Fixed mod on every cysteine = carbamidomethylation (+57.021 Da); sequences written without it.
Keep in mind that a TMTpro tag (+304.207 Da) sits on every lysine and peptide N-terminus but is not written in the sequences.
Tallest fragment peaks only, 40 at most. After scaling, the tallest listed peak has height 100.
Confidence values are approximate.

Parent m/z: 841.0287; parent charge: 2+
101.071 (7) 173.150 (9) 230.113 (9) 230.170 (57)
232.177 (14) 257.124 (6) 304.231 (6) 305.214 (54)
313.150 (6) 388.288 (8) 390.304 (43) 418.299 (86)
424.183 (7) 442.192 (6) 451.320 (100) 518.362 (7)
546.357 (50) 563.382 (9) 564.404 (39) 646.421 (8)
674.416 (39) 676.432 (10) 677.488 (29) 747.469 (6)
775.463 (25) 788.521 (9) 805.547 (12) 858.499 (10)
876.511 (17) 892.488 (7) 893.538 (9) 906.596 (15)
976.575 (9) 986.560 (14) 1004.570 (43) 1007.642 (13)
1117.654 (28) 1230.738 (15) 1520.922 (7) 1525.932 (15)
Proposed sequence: LQQTTQLIK (99%)
Error: -0.2 ppm
Backbone bonds with an ion: 8 of 8
Source protein: Gamma-taxilin (TXLNG, Q9NUQ3)
Precursor neutral mass: 1680.043 Da
Residues the ladder does not order: none
Ion assignments: [(451.320, "y1+"), (418.299, "b1+"), (305.214, "cleaved tag"), (546.357, "b2+"), (390.304, "a1+"), (1004.570, "b6+"), (564.404, "y2+"), (674.416, "b3+"), (677.488, "y3+"), (1117.654, "b7+"), (775.463, "b4+"), (876.511, "b5+"), (906.596, "y5+"), (1230.738, "b8+"), (986.560, "b6-H2O+"), (1007.642, "y6+"), (805.547, "y4+"), (858.499, "b5-H2O+"), (976.575, "a6+"), (788.521, "y4-NH3+"), (230.113, "internal QT"), (646.421, "a3+"), (101.071, "immonium Q"), (518.362, "a2+"), (747.469, "a4+"), (257.124, "internal QQ")]

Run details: Taxonomy: Homo sapiens. Sample conditions: strain: HepaRG. Peptides were generated by digestion with trypsin.